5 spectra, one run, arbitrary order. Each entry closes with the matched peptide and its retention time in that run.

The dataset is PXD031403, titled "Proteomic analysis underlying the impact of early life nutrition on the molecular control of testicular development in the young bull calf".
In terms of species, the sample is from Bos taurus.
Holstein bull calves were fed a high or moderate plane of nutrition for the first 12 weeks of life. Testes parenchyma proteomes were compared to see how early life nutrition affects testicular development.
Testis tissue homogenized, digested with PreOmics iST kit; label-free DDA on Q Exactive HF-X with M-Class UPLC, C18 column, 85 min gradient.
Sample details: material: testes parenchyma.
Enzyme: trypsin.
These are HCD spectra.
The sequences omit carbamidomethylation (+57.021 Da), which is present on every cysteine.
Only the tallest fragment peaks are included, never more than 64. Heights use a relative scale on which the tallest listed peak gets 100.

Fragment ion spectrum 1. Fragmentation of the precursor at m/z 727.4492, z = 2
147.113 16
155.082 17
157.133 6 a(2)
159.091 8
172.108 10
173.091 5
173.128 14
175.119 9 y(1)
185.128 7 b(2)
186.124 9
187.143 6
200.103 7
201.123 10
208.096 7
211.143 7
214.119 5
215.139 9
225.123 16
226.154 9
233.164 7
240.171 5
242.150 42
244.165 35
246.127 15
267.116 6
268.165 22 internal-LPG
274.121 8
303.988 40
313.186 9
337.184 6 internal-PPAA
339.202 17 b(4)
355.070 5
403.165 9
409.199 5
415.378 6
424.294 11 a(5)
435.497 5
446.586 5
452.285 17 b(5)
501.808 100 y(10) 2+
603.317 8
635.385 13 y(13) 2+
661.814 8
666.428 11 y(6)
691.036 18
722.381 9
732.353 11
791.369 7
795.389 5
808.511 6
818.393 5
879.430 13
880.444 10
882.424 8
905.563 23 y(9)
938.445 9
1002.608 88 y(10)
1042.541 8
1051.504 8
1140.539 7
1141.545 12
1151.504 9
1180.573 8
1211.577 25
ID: ALPGLPPAAPPLLAR (99%)
Another precursor seems to contribute: LQANFFEMDIPK, charge 2, m/z 726.86; its peaks: 147.113 is y(1) | 242.150 is b(2) | 244.165 is y(2) | 313.186 is b(3) | 603.317 is y(5) | 879.430 is y(7) | 1140.539 is y(9) | 1211.577 is y(10)
Recorded at 92.7 min

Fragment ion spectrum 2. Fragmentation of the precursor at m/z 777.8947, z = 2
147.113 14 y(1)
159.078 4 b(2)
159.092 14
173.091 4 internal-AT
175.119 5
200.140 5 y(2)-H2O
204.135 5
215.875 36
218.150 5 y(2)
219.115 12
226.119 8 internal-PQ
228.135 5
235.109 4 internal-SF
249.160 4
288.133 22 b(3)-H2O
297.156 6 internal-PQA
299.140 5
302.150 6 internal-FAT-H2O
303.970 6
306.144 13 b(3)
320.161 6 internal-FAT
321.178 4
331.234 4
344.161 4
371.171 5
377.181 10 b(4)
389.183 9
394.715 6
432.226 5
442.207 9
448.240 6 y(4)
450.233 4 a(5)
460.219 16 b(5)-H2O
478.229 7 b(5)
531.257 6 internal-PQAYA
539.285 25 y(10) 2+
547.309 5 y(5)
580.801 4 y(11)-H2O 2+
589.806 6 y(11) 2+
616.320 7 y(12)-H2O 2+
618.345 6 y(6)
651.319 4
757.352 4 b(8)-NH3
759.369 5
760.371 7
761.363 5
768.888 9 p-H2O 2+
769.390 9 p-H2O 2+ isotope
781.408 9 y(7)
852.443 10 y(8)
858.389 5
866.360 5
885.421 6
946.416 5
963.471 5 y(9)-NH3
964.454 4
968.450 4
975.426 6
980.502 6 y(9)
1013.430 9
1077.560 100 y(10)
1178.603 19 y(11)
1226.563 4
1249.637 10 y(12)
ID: ASFATPQAYAVETAK (99%)
Recorded at 56.7 min

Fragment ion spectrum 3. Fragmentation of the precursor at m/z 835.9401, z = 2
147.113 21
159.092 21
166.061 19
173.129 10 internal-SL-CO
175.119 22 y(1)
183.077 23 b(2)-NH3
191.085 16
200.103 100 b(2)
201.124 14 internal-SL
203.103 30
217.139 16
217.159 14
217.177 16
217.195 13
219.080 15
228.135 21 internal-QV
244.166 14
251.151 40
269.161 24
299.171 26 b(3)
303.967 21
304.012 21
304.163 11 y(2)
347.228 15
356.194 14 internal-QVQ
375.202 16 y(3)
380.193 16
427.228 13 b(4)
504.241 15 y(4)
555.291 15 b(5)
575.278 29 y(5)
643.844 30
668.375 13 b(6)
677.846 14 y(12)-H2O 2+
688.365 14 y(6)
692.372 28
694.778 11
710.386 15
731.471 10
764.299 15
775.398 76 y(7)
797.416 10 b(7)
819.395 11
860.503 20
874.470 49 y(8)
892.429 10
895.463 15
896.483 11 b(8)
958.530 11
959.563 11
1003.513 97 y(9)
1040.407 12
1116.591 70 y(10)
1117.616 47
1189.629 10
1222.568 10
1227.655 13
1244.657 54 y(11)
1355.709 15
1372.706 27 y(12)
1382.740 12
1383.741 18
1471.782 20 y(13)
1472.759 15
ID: AQVQQLEVSLAEAER (99%)
Recorded at 70.2 min

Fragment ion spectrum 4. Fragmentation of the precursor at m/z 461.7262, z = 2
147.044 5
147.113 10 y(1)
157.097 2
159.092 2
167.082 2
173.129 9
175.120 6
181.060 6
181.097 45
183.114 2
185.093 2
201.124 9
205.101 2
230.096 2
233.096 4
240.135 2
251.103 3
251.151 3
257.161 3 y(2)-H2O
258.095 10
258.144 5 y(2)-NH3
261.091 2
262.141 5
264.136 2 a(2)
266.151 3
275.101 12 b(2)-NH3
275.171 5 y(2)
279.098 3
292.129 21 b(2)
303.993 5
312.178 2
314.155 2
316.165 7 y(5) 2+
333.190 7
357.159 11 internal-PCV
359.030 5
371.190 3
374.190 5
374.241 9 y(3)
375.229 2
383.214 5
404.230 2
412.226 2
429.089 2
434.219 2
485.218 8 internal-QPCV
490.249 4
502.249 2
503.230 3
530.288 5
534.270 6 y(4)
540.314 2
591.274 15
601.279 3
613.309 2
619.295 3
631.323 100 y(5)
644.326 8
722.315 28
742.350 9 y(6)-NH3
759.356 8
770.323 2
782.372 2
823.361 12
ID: YQPCVQK (99%)
Another precursor seems to contribute: VHHQTYEDIDK, charge 3, m/z 462.22; its peaks: 262.141 is y(2) | 374.190 is b(3) | 490.249 is y(4) | 502.249 is b(4) | 619.295 is y(5)
Recorded at 20.1 min

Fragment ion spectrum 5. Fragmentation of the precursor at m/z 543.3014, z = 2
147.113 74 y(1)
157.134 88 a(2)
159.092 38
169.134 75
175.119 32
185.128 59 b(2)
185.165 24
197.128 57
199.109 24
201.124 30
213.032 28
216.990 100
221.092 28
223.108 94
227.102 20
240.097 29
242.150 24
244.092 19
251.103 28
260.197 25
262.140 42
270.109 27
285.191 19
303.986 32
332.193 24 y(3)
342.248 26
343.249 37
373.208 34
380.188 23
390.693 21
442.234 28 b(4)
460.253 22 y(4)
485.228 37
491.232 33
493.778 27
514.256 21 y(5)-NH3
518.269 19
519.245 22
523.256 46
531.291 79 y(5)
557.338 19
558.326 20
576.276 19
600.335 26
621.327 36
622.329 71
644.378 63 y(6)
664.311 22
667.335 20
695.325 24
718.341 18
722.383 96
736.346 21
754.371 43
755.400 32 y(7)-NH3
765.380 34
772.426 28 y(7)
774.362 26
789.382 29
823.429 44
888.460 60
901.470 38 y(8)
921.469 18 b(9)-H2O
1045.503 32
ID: ALEQLAQQGK (99%)
Recorded at 31.9 min